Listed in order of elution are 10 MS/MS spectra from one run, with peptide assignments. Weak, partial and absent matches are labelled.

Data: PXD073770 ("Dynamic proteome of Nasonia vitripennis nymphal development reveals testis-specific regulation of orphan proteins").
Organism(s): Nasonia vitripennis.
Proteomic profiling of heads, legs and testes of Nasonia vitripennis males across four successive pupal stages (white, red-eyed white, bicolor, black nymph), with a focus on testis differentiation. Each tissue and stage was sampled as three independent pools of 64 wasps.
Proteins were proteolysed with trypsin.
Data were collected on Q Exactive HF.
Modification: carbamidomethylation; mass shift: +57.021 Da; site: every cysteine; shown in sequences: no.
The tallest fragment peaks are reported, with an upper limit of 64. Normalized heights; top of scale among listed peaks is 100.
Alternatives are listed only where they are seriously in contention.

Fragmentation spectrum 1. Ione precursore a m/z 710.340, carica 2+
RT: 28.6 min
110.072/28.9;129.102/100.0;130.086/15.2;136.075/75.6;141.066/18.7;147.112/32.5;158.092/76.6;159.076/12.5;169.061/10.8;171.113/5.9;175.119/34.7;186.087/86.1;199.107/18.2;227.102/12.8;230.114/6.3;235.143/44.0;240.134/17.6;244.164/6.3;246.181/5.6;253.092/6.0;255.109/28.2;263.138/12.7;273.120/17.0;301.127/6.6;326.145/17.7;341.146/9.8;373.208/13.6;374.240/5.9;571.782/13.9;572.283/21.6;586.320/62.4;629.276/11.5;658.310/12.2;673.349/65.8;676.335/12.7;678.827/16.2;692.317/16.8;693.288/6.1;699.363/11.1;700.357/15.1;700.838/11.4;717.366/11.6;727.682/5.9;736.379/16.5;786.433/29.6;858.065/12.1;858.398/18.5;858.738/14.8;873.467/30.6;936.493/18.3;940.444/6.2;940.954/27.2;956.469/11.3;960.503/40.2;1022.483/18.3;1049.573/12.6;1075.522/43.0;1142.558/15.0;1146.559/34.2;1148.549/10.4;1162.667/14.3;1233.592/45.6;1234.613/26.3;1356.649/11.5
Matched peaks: y1-H2O+ = 129.102; y1-NH3+ = 130.086; int. AS-H2O = 141.066; y1+ = 147.112; a2+ = 158.092; int. AS = 159.076; b2-NH3+ = 169.061; b2+ = 186.087; int. ASA = 230.114; y2+ = 246.181; b3-H2O+ = 255.109; b3+ = 273.120; b4-H2O+ = 326.145; int. PDQ = 341.146; y3+ = 374.240; y5+ = 586.320; y6+ = 673.349; prec-H2O++ = 700.838; y7+ = 786.433; y8+ = 873.467; y9+ = 960.503; y10+ = 1075.522; y11+ = 1146.559; y12+ = 1233.592
Best candidate: NASADSSLSPDQVK selected as M+1
Probability correct: 99%
Runners-up: n/a
Molecular formula: C57H95N17O25; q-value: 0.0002

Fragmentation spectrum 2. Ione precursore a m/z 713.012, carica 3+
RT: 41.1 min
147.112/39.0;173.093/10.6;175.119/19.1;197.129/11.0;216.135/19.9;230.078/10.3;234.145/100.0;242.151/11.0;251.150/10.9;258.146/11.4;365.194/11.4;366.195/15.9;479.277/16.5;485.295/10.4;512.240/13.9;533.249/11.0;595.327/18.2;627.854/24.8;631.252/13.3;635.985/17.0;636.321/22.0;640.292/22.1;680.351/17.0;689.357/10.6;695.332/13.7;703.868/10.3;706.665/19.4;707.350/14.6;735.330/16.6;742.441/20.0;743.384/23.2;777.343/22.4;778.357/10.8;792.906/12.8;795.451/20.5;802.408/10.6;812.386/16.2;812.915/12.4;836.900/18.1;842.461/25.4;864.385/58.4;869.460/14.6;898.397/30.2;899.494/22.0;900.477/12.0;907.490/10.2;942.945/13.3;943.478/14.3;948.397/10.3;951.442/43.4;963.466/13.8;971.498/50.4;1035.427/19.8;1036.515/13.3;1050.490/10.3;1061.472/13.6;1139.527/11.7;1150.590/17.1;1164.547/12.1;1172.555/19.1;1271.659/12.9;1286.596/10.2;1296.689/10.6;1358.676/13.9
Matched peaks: y1+ = 147.112; y2-H2O+ = 216.135; b2+ = 230.078; y2+ = 234.145; y4+ = 512.240; b4+ = 533.249; y16+++ = 635.985; b11++ = 636.321; y5+ = 640.292; prec-NH3+++ = 706.665; b6+ = 743.384; y6+ = 777.343; b14++ = 812.386; b7+ = 842.461; y7+ = 864.385; b16-NH3++ = 942.945; b16++ = 951.442; y8+ = 963.466; b8+ = 971.498; y9+ = 1050.490; y10+ = 1164.547; b10+ = 1172.555; b11+ = 1271.659; b12+ = 1358.676
Best candidate: NDFRPIVENSVSHQYDSK selected as M+2
Probability correct: 99%
Runners-up: n/a
Molecular formula: C92H139N27O32; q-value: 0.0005

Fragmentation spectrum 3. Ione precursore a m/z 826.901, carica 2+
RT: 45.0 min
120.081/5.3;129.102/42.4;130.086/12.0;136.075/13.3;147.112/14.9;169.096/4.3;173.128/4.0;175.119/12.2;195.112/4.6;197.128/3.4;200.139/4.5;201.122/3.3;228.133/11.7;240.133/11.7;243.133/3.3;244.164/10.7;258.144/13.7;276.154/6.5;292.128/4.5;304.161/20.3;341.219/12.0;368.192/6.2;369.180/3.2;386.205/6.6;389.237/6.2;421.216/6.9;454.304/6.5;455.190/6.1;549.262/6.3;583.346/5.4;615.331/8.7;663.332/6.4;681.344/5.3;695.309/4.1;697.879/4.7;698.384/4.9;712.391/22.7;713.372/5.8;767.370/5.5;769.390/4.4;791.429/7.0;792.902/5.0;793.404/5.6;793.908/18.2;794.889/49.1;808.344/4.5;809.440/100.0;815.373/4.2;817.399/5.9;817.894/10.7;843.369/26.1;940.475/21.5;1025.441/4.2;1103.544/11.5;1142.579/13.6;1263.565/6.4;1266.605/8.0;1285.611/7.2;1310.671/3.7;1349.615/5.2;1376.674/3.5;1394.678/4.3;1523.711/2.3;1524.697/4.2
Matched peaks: y1-H2O+ = 129.102; y1-NH3+ = 130.086; immonium Y = 136.075; y1+ = 147.112; int. PP = 195.112; b2-H2O+ = 240.133; int. EL = 243.133; b2+ = 258.144; y2+ = 276.154; int. QY = 292.128; b3-H2O+ = 368.192; b3-NH3+ = 369.180; b3+ = 386.205; y3+ = 389.237; int. QYY = 455.190; b4+ = 549.262; y5+ = 615.331; int. PPPELE = 663.332; b5-NH3+ = 695.309; y6+ = 712.391; y7-H2O+ = 791.429; y7+ = 809.440; a6+ = 815.373; prec-H2O++ = 817.399; prec-NH3++ = 817.894; b6+ = 843.369; y8+ = 940.475; y9+ = 1103.544; b10+ = 1263.565; y10+ = 1266.605; b11+ = 1376.674; y11+ = 1394.678; y12+ = 1523.711
Best candidate: KEQYYMPPPELEK selected as M+1
Probability correct: 99%
Runners-up: n/a
Molecular formula: C76H114N16O23S; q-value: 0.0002

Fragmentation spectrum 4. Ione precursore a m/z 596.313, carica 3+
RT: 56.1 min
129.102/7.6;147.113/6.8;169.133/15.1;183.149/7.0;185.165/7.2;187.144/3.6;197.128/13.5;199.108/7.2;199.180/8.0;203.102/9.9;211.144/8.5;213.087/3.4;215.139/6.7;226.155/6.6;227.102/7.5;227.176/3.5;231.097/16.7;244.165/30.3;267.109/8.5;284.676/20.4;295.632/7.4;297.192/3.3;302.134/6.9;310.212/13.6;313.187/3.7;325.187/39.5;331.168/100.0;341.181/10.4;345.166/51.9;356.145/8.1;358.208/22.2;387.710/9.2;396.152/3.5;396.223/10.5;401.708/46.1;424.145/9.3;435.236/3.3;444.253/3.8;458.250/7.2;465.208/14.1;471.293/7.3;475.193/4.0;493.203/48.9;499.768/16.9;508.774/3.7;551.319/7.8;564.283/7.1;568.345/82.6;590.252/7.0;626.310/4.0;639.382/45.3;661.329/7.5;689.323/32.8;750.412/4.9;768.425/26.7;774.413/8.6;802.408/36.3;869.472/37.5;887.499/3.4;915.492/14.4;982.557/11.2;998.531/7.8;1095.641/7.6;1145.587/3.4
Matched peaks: nothing assigned
Best candidate: no reliable match

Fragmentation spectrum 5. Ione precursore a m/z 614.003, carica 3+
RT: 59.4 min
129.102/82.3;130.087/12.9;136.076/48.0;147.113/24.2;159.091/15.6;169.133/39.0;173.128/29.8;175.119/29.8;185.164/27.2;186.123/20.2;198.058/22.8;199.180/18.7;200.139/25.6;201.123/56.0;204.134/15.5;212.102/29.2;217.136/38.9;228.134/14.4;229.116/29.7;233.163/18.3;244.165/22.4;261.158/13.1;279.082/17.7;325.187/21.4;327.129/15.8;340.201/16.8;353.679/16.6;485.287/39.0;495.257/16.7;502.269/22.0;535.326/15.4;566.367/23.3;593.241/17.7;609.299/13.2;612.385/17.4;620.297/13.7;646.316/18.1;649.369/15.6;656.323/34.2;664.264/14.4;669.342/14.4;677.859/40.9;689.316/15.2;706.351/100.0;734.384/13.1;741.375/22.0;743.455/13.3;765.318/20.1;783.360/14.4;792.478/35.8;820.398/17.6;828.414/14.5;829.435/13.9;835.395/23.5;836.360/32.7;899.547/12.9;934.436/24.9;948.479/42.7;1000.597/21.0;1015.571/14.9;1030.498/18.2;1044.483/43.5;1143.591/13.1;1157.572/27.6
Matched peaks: y1-H2O+ = 129.102; y1-NH3+ = 130.087; immonium Y = 136.076; y1+ = 147.113; immonium W = 159.091; b2+ = 186.123; y2+ = 204.134; b6++ = 340.201; y6++ = 353.679; b4+ = 485.287; y4+ = 495.257; int. PPLIN = 535.326; y5+ = 609.299; int. PPLINN = 649.369; y12-NH3++ = 669.342; y12++ = 677.859; y6+ = 706.351; b7+ = 792.478; y7+ = 820.398; y8+ = 934.436; y9-NH3+ = 1030.498
Best candidate: GKWLPPLINNPNYQGK selected as M+1
Probability correct: 99%
Runners-up: n/a
Molecular formula: C86H131N23O22; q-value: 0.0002

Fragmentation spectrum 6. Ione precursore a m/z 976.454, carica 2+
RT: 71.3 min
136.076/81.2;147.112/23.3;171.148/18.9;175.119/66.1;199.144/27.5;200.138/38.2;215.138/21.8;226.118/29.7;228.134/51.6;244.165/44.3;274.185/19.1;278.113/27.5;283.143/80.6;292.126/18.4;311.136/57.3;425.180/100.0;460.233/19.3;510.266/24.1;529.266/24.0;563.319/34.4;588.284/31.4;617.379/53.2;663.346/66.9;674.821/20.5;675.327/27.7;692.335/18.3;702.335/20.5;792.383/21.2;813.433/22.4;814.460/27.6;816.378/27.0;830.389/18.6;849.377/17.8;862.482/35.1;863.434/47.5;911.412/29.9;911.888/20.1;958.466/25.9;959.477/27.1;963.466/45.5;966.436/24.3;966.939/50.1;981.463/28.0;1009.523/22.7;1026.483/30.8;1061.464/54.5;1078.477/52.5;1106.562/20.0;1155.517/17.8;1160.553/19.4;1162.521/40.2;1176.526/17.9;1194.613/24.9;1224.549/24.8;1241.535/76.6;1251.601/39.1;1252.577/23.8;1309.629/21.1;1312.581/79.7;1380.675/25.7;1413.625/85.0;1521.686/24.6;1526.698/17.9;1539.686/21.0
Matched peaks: immonium Y = 136.076; y1+ = 147.112; int. NL-CO = 200.138; int. LT = 215.138; int. NL = 228.134; y2+ = 244.165; int. YN = 278.113; a2+ = 283.143; b2+ = 311.136; b3+ = 425.180; y4+ = 460.233; y5+ = 588.284; b6-H2O+ = 692.335; y6+ = 702.335; y7+ = 816.378; y8+ = 963.466; prec-H2O++ = 966.939; y9-NH3+ = 1061.464; y9+ = 1078.477; y10+ = 1241.535; y11+ = 1312.581; y12+ = 1413.625; y13+ = 1526.698
Best candidate: FYNLTAYDFNNQDTPK selected as M+1
Probability correct: 99%
Runners-up: n/a
Molecular formula: C89H123N21O29; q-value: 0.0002

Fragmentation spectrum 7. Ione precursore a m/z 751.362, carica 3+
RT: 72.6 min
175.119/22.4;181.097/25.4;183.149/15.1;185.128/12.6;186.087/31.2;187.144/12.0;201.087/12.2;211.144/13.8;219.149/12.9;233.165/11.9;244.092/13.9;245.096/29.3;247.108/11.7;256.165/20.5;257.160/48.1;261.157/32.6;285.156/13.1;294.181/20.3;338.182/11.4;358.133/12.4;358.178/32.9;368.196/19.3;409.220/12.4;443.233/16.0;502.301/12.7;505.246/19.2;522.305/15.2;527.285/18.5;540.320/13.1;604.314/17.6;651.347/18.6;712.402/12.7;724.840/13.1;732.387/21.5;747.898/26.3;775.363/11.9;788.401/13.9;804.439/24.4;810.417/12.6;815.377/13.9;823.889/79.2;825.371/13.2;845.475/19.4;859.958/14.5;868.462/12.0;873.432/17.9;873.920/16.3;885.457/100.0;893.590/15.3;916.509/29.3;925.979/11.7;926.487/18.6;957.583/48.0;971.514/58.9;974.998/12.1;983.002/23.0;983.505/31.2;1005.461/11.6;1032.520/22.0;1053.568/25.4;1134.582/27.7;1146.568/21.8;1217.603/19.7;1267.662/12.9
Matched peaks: y1+ = 175.119; b2-CH4SO+ = 181.097; b2+ = 245.096; b3-CH4SO+ = 294.181; y2+ = 338.182; b3+ = 358.178; y3+ = 409.220; y7++ = 443.233; b4+ = 505.246; y4+ = 522.305; b5-CH4SO+ = 540.320; b5+ = 604.314; y5+ = 651.347; y12++ = 724.840; y13++ = 775.363; y6+ = 788.401; y14-NH3++ = 815.377; y14++ = 823.889; y15++ = 873.432; y7+ = 885.457; y8+ = 1032.520; y9+ = 1146.568; y10+ = 1217.603
Best candidate: M[Oxidation]PIFVPTACANFPHELAYR selected as M+2
Probability correct: 90%
Runners-up: n/a
Molecular formula: C103H152N26O27S2; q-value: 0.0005

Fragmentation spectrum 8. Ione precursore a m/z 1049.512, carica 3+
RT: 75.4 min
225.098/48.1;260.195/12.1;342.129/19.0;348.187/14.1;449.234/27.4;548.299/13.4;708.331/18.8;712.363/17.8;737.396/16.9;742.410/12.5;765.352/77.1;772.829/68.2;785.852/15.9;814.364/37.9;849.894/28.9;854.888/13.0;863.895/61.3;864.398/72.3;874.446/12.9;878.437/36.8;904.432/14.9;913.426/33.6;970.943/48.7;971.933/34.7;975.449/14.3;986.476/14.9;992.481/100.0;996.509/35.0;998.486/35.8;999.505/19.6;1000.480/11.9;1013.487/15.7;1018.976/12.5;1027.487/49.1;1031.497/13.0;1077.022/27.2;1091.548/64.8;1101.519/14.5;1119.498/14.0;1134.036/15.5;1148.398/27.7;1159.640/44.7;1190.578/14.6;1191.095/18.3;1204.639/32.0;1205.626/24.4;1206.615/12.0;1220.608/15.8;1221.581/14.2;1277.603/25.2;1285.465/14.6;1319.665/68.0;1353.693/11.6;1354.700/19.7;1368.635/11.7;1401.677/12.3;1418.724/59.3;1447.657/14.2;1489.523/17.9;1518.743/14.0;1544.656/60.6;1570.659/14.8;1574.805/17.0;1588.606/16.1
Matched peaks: b2+ = 225.098; y3+ = 348.187; y4+ = 449.234; y5+ = 548.299; y6+ = 708.331; b7+ = 737.396; y7+ = 765.352; b14++ = 785.852; b15++ = 814.364; b16-H2O++ = 854.888; b16++ = 863.895; b16++ 13C = 864.398; b8+ = 874.446; y8+ = 878.437; b17-H2O++ = 904.432; b17++ = 913.426; b18++ = 970.943; y9-NH3+ = 975.449; y9+ = 992.481; b19-NH3++ = 1018.976; b19++ = 1027.487; b20++ = 1077.022; y10+ = 1091.548; b21++ = 1134.036; b22++ = 1190.578; y11+ = 1204.639; b11+ = 1221.581; y12+ = 1319.665; b12+ = 1368.635; y13-NH3+ = 1401.677; y13+ = 1418.724; b27-NH3++ = 1447.657; y15+ = 1574.805
Best candidate: SHKDLGVHSEMFSDGVVDLVNLGCVTNSK selected as M+2
Probability correct: 99%
Runners-up: n/a
Molecular formula: C133H214N38O46S2; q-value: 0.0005

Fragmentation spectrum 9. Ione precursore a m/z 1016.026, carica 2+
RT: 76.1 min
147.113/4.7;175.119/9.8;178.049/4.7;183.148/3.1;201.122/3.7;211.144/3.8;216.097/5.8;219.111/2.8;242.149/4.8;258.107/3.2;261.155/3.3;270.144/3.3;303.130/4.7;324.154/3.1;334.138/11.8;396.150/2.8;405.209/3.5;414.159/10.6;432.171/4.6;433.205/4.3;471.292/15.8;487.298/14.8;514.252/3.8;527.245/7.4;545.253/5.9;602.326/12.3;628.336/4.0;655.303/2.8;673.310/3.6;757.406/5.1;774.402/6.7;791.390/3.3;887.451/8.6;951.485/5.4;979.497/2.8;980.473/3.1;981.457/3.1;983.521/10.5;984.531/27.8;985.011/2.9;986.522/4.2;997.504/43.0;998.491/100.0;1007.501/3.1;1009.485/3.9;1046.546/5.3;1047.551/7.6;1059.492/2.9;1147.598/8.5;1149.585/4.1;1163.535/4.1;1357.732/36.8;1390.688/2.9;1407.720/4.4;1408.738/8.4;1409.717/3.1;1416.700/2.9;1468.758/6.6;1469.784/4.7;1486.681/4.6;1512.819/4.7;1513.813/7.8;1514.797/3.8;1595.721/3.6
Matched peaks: y1+ = 147.113; y2+ = 261.155; int. SSQ = 303.130; b4-H2O+ = 414.159; b4+ = 432.171; y4+ = 471.292; int. PISTD = 514.252; b5-H2O+ = 527.245; b5+ = 545.253; b6-H2O+ = 655.303; b6+ = 673.310; y7+ = 774.402; y9+ = 984.531; y10+ = 1147.598; y12+ = 1357.732; y13-NH3+ = 1468.758
Best candidate: ESSQLQPLYPISTDPLNK selected as M+1
Probability correct: 99%
Runners-up: n/a
Molecular formula: C90H144N22O31; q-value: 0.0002

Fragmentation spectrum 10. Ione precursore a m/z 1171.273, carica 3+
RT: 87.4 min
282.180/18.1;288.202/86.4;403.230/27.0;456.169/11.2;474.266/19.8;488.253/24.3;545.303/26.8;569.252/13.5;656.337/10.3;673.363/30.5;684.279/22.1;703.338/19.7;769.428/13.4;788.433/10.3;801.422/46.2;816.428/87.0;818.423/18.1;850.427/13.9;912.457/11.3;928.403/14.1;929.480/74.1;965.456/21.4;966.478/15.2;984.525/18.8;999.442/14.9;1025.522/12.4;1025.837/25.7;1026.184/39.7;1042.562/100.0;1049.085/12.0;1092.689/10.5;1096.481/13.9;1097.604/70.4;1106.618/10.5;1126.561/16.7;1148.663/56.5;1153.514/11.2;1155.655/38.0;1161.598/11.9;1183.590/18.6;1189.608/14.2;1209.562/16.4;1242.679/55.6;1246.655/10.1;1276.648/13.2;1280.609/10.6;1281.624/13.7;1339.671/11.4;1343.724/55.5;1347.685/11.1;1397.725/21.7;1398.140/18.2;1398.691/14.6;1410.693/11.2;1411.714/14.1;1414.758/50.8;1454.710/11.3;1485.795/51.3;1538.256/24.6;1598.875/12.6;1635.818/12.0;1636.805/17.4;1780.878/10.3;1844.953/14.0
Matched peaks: int. IPA = 282.180; y2+ = 288.202; y3+ = 403.230; int. PDEN = 456.169; y4+ = 474.266; int. IKDM = 488.253; y5+ = 545.303; int. PDENI = 569.252; y6-NH3+ = 656.337; y6+ = 673.363; int. PDENID = 684.279; b6+ = 703.338; a7+ = 788.433; y7+ = 801.422; b7+ = 816.428; y8-NH3+ = 912.457; y8+ = 929.480; b9+ = 984.525; y9+ = 1042.562; b10+ = 1097.604; y10+ = 1155.655; y11+ = 1242.679; y12+ = 1343.724; y25++ = 1347.685; y13-NH3+ = 1397.725; y13+ = 1414.758; y14+ = 1485.795; y15+ = 1598.875; b16+ = 1780.878; y17+ = 1844.953
Best candidate: TNIKDMIPALPDENIDMLAATSILQQQAADIR selected as M+2
Probability correct: 98%
Runners-up: n/a
Molecular formula: C150H253N41O51S2; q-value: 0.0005